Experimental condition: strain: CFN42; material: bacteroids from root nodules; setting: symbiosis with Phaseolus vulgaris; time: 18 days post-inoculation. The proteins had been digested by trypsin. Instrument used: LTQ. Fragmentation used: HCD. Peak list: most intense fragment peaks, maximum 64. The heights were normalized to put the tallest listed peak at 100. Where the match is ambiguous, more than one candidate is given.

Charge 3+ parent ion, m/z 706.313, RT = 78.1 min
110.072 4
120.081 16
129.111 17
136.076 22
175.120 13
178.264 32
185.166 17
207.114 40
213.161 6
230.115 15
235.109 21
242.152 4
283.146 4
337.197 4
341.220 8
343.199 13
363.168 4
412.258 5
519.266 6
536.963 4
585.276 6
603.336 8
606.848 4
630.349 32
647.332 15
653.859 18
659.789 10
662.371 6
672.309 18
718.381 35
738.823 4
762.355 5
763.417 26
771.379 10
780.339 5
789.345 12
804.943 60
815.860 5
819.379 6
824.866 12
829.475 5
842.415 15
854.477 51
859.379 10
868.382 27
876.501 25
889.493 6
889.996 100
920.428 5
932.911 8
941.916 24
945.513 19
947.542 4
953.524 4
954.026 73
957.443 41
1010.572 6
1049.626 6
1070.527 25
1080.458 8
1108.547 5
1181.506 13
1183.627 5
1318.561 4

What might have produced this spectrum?
AYFSATSAHTC[Carbamidomethyl]TGDGGGMVAR - high, 99%

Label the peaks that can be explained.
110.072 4 imm(H)
120.081 16 imm(F)
129.111 17 n/a
136.076 22 imm(Y)
175.120 13 y1
178.264 32 n/a
185.166 17 n/a
207.114 40 a2
213.161 6 n/a
230.115 15 n/a
235.109 21 b2
242.152 4 n/a
283.146 4 n/a
337.197 4 n/a
341.220 8 n/a
343.199 13 n/a
363.168 4 n/a
412.258 5 n/a
519.266 6 n/a
536.963 4 n/a
585.276 6 n/a
603.336 8 n/a
606.848 4 n/a
630.349 32 n/a
647.332 15 y7
653.859 18 n/a
659.789 10 y13 2+
662.371 6 n/a
672.309 18 n/a
718.381 35 n/a
738.823 4 y15 2+
762.355 5 y8
763.417 26 n/a
771.379 10 n/a
780.339 5 y16-H2O 2+
789.345 12 y16 2+
804.943 60 n/a
815.860 5 y17-H2O 2+
819.379 6 y9
824.866 12 y17 2+
829.475 5 n/a
842.415 15 n/a
854.477 51 n/a
859.379 10 y18-H2O 2+
868.382 27 y18 2+
876.501 25 n/a
889.493 6 n/a
889.996 100 n/a
920.428 5 y10
932.911 8 y19-H2O 2+
941.916 24 y19 2+
945.513 19 n/a
947.542 4 n/a
953.524 4 n/a
954.026 73 n/a
957.443 41 n/a
1010.572 6 n/a
1049.626 6 n/a
1070.527 25 n/a
1080.458 8 y11
1108.547 5 n/a
1181.506 13 y12
1183.627 5 n/a
1318.561 4 y13